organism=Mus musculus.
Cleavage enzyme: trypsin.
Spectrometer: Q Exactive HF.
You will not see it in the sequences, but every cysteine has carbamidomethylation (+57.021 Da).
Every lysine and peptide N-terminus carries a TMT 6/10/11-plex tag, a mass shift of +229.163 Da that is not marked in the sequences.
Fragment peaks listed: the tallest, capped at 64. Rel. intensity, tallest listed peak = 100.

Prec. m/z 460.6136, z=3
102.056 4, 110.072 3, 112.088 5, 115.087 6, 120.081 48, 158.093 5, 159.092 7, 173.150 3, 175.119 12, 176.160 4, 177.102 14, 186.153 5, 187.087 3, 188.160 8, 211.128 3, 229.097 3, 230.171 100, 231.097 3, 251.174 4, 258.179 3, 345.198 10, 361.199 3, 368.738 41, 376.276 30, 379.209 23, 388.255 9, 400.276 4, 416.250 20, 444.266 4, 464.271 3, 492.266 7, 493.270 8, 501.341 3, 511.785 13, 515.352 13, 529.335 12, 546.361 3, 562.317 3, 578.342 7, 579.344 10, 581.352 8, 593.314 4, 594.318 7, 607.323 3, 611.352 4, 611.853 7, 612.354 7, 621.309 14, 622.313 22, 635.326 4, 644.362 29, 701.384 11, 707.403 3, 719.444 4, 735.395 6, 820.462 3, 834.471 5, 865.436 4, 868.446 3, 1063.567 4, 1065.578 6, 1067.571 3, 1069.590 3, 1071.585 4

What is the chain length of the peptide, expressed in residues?
A total of 7 residues.

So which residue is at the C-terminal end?
Lysine, symbol K.

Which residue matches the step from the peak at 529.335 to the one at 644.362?
The spacing of 115.027 matches aspartate (D), whose residue mass is 115.027.

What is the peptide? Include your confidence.
1) WLDGFRK [almost certain]

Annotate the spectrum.
376.276: y1, 368.738: y4++, 416.250: b1, 529.335: b2, 644.362: b3, 701.384: b4, 515.352: y2-NH3, 258.179: y2-NH3++, 719.444: y4-NH3, 834.471: y5-NH3, 388.255: a1, 501.341: a2, 361.199: int. GFR, 112.088: imm. R-NH3, 120.081: imm. F, 159.092: imm. W, 230.171: whole tag

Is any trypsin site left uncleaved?
1, after R6.

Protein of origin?
Cytochrome b-c1 complex subunit 7 (Uqcrb, Q9D855), residues 13 to 19.

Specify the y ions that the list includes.
y1 and y4.